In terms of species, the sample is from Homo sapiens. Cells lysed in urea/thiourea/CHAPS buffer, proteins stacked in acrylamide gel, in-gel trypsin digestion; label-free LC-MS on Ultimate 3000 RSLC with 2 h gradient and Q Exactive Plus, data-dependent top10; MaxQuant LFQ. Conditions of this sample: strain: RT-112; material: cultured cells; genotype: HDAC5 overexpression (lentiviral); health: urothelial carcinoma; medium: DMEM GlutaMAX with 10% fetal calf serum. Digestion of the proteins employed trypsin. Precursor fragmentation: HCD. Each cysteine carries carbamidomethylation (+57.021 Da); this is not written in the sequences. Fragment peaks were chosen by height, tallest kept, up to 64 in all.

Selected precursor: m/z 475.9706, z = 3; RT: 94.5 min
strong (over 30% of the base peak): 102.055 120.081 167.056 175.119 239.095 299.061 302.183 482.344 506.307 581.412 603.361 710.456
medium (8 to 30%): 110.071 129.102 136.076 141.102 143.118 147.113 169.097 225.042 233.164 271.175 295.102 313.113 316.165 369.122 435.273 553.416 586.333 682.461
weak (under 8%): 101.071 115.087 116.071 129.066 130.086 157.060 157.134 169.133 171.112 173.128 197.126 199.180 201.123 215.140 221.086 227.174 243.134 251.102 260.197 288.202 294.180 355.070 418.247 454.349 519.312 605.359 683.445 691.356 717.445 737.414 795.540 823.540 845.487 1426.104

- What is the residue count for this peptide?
  Its length is 12 residues.

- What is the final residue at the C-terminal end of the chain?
  Arginine [R].

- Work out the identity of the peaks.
  y1+ +R 175.119; y2+ +L 288.202; y3+ +F 435.273; y4+ +A 506.307; y5+ +P 603.361; y5++ 302.183; y7+ +EL 845.487; b4+ 482.344; b5+ +V 581.412; b6+ +E 710.456; b7+ +L 823.540; y2-NH3+ 271.175; y3-NH3+ 418.247; y5-NH3+ 586.333; b2-NH3++ 120.081; b4-NH3++ 233.164; a4+ 454.349; a5+ 553.416; a6+ 682.461; a7+ 795.540; PA-CO internal 141.102; PA internal 169.097; LL-CO internal 199.180; EL-CO internal 215.140; LL internal 227.174; EL internal 243.134; PAF internal 316.165; Imm-E 102.055

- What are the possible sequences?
  RVLLVELPAFLR - 99%

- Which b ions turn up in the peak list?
  b4, b5, b6 and b7.

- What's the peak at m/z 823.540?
  m/z 823.540 is b7+: the first 7 residues (RVLLVEL), charge 1+.

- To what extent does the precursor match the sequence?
  Using the theoretical m/z of 475.9695, one obtains an error of +2.3 ppm.

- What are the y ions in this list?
  y1, y2, y3, y4, y5 and y7.